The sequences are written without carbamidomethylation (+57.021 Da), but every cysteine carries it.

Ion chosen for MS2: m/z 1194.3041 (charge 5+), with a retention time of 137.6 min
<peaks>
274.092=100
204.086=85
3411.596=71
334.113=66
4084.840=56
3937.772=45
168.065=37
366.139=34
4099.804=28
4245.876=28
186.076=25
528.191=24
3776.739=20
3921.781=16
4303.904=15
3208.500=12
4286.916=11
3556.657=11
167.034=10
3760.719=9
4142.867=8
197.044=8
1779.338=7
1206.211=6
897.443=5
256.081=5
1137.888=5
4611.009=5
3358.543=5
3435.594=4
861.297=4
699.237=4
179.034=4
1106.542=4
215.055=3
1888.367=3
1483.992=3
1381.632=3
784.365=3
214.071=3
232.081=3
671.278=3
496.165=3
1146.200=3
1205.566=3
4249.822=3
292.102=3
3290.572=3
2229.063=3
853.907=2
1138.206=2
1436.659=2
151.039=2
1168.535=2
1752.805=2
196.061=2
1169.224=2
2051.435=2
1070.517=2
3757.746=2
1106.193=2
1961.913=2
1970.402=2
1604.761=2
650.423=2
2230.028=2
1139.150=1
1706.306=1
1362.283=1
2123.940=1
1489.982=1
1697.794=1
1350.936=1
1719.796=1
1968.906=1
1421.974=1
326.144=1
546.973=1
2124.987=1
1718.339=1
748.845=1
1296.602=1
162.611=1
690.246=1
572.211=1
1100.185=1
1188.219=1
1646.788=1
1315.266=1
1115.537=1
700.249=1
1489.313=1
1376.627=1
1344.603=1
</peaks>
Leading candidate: TSHMDVLIHFEEGVLYEIDSKN[Glycan:HexNAc6Hex5Fuc1NeuAc2]ESCKK selected as M+2
Posterior probability: 0.90
Formula: C245H390N44O122S2
Calculated monoisotopic mass: 5964.5108 Da
Intensity explained: 51%
Bond coverage: 7 of 26
Observed mass: 5966.484 Da (M+2 peak)
Order not shown by the fragments: T1-H3, M4-D5, H9-G13, V14-D19, S20-K27
Peak labels: oxonium NeuAc-H2O 274.092, oxonium HexNAc 204.086, Y1 3411.596, oxonium HexNAc-2H2O 168.065, oxonium HexHexNAc 366.139, oxonium HexNAc-H2O 186.076, oxonium Hex2HexNAc 528.191, Y3 3776.739, Y0 3208.500, Y2+Fuc 3760.719, Y1+Fuc(2+) 1779.338, b8 897.443, Y1(3+) 1137.888, b7 784.365, b6 671.278, Y2(3+) 1205.566, oxonium NeuAc 292.102, b19 2229.063, Y0(2+) 1604.761, Y1(2+) 1706.306, b3 326.144, b13(2+) 748.845, b5 572.211

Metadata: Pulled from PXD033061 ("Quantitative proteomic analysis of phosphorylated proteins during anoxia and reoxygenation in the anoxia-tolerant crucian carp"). The biological material was derived from Carassius carassius. Experimental condition: material: brain; extract: phosphopeptides (TiO2 enrichment). Proteins were cut into peptides with trypsin. For these measurements the instrument was Q Exactive.